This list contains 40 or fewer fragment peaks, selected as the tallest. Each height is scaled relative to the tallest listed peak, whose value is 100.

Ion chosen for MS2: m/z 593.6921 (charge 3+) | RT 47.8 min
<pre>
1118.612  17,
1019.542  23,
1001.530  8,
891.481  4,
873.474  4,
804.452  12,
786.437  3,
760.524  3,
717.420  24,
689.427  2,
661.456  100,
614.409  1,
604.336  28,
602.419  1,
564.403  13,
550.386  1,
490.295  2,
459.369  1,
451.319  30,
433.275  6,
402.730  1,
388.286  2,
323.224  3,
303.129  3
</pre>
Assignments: 451.319 = y1 | 564.403 = y2 | 661.456 = y3 | 760.524 = y4 | 433.275 = b1 | 490.295 = b2 | 604.336 = b3 | 717.420 = b4 | 804.452 = b5 | 891.481 = b6 | 1019.542 = b7 | 1118.612 = b8 | 786.437 = b5-H2O | 873.474 = b6-H2O | 1001.530 = b7-H2O | 689.427 = a4 | 303.129 = internal SSQ
Proposed sequence: [TMTpro]-QGNLSSQVPLK[TMTpro] - near certain, 99%
Elemental formula: C66[13C]14H137N17[15N]4O23; Calculated monoisotopic mass: 1778.0547 Da; Error: -0.1 ppm; Cleavages seen: 10 of 10; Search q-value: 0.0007

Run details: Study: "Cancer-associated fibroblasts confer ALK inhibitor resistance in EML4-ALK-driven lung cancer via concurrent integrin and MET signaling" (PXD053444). Sample origin: Homo sapiens. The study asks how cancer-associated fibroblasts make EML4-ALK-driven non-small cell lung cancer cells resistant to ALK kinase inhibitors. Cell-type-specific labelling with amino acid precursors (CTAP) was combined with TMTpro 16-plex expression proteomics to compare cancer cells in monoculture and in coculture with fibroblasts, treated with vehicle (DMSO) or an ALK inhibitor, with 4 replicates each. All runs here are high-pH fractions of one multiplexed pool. The sample: run type: fraction series; extract: whole proteome (no phospho-enrichment); tmt channels: vehicle (DMSO) or ALK inhibitor (AL1), monoculture or coculture with fibroblasts, 4 replicates each; fraction: 17. The proteins underwent trypsin digestion. What were the spectra measured on? Q Exactive.